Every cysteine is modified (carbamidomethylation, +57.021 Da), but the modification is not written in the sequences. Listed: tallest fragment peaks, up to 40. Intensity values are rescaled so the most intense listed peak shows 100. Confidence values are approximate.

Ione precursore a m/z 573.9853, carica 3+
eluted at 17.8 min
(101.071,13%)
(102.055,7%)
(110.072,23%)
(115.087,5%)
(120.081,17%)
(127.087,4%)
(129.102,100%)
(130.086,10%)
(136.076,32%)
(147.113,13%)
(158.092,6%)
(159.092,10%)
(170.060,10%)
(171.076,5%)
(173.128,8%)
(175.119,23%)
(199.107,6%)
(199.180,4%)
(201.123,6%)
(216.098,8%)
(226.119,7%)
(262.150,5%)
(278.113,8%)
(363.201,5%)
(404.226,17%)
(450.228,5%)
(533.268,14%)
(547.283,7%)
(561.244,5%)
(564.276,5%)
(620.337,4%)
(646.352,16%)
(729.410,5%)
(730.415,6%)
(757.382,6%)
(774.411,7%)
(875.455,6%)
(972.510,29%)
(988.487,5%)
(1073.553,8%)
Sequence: KYGGLKTPTQLEGATR
Probability correct: 99%
Not ruled out: none
Modified residues: none; Precursor mass error: +1.5 ppm; Bond coverage: 8 of 15; Protein match: Metastasis-associated protein MTA2 (MTA2, O94776); Taxon: Homo sapiens; Residues whose order the peaks leave open: K1-K6, G13-T15
Interpreted peaks:
Imm-Q: 101.071
Imm-E: 102.055
Imm-Y: 136.076
y1-NH3+: 158.092
y1+: 175.119
internal YGG: 278.113
y4+: 404.226
y5+: 533.268
y6+: 646.352
y7-NH3+: 757.382
y7+: 774.411
y8+: 875.455
y9+: 972.510
y10+: 1073.553

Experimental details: organism=Homo sapiens. The sample: strain: HUVEC (primary human umbilical vein endothelial cells); material: endothelial cells; treatment: interleukin 1-beta; extract: nuclear protein fraction; method: label-free DDA, Q Exactive. The digestion used trypsin. Fragmentation mode: HCD.